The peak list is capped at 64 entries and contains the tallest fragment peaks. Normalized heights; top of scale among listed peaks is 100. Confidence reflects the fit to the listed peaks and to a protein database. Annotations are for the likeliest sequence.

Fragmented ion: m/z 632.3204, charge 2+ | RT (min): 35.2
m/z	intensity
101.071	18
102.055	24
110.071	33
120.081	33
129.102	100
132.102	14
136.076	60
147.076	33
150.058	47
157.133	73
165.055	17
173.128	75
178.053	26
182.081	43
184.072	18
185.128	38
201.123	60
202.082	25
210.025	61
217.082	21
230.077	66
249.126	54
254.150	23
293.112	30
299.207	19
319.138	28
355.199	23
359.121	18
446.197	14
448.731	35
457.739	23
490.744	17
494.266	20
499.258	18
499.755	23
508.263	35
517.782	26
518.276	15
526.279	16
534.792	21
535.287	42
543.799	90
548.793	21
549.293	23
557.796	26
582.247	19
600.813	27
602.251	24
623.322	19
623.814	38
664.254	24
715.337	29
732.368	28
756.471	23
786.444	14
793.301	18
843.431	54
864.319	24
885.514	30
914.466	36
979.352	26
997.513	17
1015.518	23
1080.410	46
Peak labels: 150.06 [y1 +M], 249.13 [y2 +V], 517.78 [y9++], 230.08 [b2 +ND], 359.12 [b3 +E], 602.25 [b5 +SR], 715.34 [b6 +I], 843.43 [b7 +K], 914.47 [b8 +A], 457.74 [b8++], 1015.52 [b9 +T], 508.26 [b9++], 557.80 [b10++ +V], 293.11 [b5-NH3++], 448.73 [b8-H2O++], 997.51 [b9-H2O], 499.26 [b9-H2O++], 499.76 [b9-NH3++], 548.79 [b10-H2O++], 202.08 [a2], 623.32 [parent-H2O++], 623.81 [parent-NH3++], 102.06 [Imm-E], 549.29 [b10-H2O++ iso1]
Possible identities:
* NDESRIKATVM [99%]
Precursor error: -2.1 ppm
Explained intensity: 36%
Backbone bonds with an ion: 8 of 10
From protein: Replication protein A 70 kDa DNA-binding subunit (RPA1, P27694)
Observed mass: 1262.626 Da
Specificity: one end was not made by the enzyme
Residues the ladder does not order: N1-D2, S4-R5

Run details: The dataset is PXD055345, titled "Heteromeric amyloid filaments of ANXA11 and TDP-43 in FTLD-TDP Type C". Source organism: Homo sapiens. The sample: material: prefrontal cortex, sarkosyl-insoluble filament extract; clinical group: FTLD-TDP type C; extract: sarkosyl-insoluble, chymotrypsin digest; fraction: 1. Digestion protease: chymotrypsin. Setup: Q Exactive Plus, HCD.